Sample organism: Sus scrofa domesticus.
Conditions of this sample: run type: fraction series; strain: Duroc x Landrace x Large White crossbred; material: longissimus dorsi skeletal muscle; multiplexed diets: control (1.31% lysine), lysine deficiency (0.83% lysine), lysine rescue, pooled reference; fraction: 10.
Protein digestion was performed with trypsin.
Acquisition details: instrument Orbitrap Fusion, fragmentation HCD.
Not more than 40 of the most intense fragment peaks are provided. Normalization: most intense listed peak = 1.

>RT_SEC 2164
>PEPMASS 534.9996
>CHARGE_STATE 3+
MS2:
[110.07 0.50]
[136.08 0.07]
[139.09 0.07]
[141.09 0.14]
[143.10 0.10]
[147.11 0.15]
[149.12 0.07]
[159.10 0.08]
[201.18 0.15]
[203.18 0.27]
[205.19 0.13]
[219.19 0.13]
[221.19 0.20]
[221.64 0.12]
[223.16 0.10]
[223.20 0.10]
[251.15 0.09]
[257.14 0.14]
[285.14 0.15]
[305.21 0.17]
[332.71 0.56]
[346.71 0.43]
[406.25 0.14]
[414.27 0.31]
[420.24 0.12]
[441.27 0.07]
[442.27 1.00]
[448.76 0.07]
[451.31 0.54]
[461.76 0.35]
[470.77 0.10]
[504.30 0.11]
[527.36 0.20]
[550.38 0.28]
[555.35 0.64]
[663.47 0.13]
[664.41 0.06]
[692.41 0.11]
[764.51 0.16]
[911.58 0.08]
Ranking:
  (itraq8)-HLHFTLVK(itraq8): 0.99
Molecular formula: C62[13C]14H123N19[15N]2O16 | Precursor mass error: -6.1 ppm | Explained intensity: 67% | Backbone bonds with an ion: 7 of 7 | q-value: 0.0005 | Neutral mass: 1601.977 Da | Order taken from the database: none
Labelled peaks: 110.07 = imm. H, 221.64 = b1++, 223.16 = int LH-CO, 251.15 = int LH, 257.14 = int HF-CO, 285.14 = int HF, 346.71 = b3++, 414.27 = a1+, 420.24 = b4++, 442.27 = b1+, 451.31 = y1+, 461.76 = b5-H2O++, 470.77 = b5++, 527.36 = a2+, 550.38 = y2+, 555.35 = b2+, 663.47 = y3+, 664.41 = a3+, 692.41 = b3+, 764.51 = y4+, 911.58 = y5+